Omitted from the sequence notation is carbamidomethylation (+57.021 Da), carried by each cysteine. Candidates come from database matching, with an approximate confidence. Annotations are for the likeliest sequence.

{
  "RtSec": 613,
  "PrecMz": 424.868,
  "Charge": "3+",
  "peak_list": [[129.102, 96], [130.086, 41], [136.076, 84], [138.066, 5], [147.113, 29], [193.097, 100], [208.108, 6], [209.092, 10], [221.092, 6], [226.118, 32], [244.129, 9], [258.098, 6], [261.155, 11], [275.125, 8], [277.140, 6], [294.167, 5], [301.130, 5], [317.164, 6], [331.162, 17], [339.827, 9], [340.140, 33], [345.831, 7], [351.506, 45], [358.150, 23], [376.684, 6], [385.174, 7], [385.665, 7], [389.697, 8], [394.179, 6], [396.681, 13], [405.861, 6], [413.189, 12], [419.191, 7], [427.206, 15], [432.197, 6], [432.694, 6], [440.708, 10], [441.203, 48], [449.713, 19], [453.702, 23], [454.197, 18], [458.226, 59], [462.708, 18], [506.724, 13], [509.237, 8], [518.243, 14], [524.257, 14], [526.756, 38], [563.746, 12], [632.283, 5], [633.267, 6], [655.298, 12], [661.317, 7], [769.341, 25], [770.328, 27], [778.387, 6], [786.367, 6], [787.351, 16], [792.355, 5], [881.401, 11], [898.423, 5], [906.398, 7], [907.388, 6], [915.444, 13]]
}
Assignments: 147.113 y1 | 261.155 y2 | 778.387 y6 | 389.697 y6^2+ | 915.444 y7 | 458.226 y7^2+ | 526.756 y8^2+ | 351.506 y8^3+ | 405.861 y9^3+ | 221.092 b2 | 358.150 b3 | 376.684 b6^2+ | 881.401 b7 | 441.203 b7^2+ | 506.724 b8^2+ | 563.746 b9^2+ | 129.102 y1-18 | 130.086 y1-17 | 244.129 y2-17 | 898.423 y7-17 | 449.713 y7-17^2+ | 518.243 y8-17^2+ | 340.140 b3-18 | 432.197 b7-18^2+ | 432.694 b7-17^2+ | 193.097 a2 | 419.191 p-17^3+ | 275.125 internal-HH | 294.167 internal-HR | 301.130 internal-YH | 524.257 internal-HRTE | 136.076 immonium Y
Peptide candidates:
#1 GYHHRTEMNK (99%)
Modifications: none
Chemical formula: C53H81N19O16S
Theoretical neutral mass: 1271.5829 Da
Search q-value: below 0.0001
Protein match: 60S ribosomal protein L3 (LOC113506956, A0A7E5WYP5)
Position in protein: 273-282
Protein's organism: Trichoplusia ni
Precursor neutral mass: 1271.582 Da
Order taken from the database: R5-T6

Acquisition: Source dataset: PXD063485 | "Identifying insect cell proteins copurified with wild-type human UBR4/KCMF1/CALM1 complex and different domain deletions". The specimen is from Trichoplusia ni. The sample: strain: High Five cells; material: purified recombinant human UBR4/KCMF1/CALM1 complex with copurified insect proteins; extract: HisTrap affinity and size-exclusion purification. The proteins had been digested by trypsin. Spectra were acquired by HCD fragmentation; the instrument was Orbitrap Exploris 480.